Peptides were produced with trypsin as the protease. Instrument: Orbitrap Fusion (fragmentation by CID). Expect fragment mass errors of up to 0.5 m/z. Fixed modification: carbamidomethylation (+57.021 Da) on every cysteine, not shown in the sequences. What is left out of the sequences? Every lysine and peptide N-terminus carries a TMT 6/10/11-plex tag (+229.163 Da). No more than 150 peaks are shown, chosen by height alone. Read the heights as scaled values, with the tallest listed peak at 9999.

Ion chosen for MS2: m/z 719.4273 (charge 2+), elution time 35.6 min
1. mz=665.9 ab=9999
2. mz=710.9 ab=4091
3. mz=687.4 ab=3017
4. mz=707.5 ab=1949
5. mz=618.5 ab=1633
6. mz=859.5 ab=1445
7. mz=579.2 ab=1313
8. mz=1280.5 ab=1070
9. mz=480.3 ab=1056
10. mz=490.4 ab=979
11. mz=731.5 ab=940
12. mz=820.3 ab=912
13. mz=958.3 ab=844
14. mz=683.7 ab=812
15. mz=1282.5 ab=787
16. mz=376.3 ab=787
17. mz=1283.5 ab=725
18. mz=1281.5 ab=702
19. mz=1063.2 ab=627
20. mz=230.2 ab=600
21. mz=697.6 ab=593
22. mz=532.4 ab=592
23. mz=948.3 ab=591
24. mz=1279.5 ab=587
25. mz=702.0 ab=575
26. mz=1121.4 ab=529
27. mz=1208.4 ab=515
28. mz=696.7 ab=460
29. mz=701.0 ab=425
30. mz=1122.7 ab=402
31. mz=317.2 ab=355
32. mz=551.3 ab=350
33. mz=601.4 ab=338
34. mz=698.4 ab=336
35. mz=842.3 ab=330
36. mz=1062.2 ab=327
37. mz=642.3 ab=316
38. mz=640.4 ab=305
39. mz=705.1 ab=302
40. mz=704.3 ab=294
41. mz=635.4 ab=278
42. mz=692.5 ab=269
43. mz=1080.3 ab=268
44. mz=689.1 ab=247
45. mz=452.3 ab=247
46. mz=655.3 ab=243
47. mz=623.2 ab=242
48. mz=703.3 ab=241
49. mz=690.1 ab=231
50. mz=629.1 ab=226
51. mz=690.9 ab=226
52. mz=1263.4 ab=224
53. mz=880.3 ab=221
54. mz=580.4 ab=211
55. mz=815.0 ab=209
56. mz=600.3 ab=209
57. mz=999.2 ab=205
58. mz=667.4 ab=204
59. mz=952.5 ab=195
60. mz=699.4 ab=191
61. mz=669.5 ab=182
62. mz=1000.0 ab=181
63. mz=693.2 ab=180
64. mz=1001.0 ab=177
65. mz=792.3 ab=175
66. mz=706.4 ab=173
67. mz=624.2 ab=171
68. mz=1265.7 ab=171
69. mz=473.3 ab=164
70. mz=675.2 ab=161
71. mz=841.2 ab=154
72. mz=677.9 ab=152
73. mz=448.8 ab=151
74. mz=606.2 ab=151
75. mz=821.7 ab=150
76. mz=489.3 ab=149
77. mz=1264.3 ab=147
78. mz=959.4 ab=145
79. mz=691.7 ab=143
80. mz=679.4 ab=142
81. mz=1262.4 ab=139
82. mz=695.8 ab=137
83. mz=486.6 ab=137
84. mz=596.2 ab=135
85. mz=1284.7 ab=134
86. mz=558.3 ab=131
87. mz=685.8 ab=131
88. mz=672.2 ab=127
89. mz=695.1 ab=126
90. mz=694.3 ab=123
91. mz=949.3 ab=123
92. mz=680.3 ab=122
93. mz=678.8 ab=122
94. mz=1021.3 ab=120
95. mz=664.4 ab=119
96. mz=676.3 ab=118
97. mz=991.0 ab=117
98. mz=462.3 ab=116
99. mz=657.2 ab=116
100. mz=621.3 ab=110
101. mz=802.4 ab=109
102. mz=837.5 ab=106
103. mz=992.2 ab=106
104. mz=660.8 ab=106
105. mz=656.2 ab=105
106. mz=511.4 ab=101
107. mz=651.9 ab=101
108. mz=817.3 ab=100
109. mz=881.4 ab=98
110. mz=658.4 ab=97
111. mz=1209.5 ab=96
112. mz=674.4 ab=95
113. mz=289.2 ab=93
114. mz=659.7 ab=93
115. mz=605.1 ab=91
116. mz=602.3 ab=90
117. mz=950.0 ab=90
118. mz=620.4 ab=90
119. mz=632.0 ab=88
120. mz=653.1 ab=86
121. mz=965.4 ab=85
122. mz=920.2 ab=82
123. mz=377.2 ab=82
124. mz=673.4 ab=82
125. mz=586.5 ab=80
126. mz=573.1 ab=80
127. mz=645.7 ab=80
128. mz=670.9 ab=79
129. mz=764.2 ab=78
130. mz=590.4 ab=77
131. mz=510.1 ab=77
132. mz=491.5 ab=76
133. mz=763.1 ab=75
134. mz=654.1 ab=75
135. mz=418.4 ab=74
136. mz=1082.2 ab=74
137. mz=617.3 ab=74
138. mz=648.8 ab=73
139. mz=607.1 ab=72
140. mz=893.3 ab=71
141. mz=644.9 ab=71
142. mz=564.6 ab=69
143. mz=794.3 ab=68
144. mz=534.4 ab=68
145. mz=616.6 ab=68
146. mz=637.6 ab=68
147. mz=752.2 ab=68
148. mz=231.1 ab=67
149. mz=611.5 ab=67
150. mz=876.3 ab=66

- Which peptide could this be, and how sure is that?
  SYVQIQNK
Confidence: confident

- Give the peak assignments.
  376.3: y1
490.4: y2
618.5: y3
731.5: y4
859.5: y5
958.3: y6
317.2: b1
480.3: b2
579.2: b3
707.5: b4
820.3: b5
600.3: y3-H2O
601.4: y3-NH3
452.3: a2
551.3: a3
710.9: prec-H2O++
377.2: y1 isotope
491.5: y2 isotope
580.4: b3 isotope
602.3: y3-NH3 isotope
959.4: y6 isotope

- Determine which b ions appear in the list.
  b1, b2, b3, b4 and b5.

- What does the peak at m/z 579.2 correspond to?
  m/z 579.2 corresponds to b3, i.e. the first 3 residues (SYV), charge 1+.

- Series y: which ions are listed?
  y1, y2, y3, y4, y5 and y6.

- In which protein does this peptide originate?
  Nuclear exosome regulator NRDE2 (NRDE2, Q9H7Z3), residues 1003 to 1010.